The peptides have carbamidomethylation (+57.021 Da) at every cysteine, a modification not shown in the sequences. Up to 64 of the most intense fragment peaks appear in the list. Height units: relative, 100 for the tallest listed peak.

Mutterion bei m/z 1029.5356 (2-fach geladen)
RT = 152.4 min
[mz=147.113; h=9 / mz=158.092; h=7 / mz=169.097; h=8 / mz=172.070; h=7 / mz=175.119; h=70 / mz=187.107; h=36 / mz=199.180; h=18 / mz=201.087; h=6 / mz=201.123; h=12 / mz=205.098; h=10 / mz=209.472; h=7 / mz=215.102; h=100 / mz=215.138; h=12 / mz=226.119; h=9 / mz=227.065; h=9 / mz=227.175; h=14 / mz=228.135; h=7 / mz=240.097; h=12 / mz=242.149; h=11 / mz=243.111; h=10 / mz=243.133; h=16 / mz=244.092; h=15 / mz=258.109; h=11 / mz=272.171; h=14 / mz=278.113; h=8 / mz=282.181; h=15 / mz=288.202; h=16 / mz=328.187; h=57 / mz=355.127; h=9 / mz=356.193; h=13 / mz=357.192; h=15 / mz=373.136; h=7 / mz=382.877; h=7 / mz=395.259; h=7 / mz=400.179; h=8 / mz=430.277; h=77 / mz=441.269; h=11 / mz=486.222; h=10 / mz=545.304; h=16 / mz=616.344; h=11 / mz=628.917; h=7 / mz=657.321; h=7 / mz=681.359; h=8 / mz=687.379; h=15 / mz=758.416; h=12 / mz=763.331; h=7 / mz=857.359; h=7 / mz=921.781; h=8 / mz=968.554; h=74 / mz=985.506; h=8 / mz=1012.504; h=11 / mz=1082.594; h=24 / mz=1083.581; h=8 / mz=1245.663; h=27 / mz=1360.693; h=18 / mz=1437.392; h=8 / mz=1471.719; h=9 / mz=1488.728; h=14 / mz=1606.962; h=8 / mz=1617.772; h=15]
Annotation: y(1) at 175.12, y(2) at 288.20, y(4) at 430.28, y(5) at 545.30, y(6) at 616.34, y(7) at 687.38, y(8) at 758.42, y(10) at 968.55, y(11) at 1082.59, y(12) at 1245.66, y(13) at 1360.69, y(14) at 1488.73, y(15) at 1617.77, b(2) at 215.10, b(3) at 328.19, b(4) at 441.27, y(1)-NH3 at 158.09, y(14)-NH3 at 1471.72, a(2) at 187.11, int II-CO at 199.18, int IE-CO at 215.14, int II at 227.18, int EQ-H2O at 240.10, int IE at 243.13, int QD at 244.09, int EQ at 258.11, int YN at 278.11, int PLA at 282.18, int EQD-H2O at 355.13, int EQD at 373.14, int IEQD at 486.22
Suggested sequence: DVIIEQDYNPLAAADAAIR
Posterior probability: 0.99
Elemental formula: C90H144N24O31 | Monoisotopic mass: 2057.0429 Da | Error: +6.7 ppm | Intensity explained: 75% | Cleavages seen: 15 of 18 | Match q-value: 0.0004 | Protein match: Flagellar associated protein (CHLRE_03g145387v5, A0A2K3DV98) | Protein positions: 193-211 | Observed mass: 2057.057 Da

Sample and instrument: Sample origin: Chlamydomonas reinhardtii. Sample details: strain: M32; genotype: wild type; material: isolated cilia. The proteins had been digested by trypsin. Mass spectrometer: Q Exactive HF. Fragmentation method: HCD.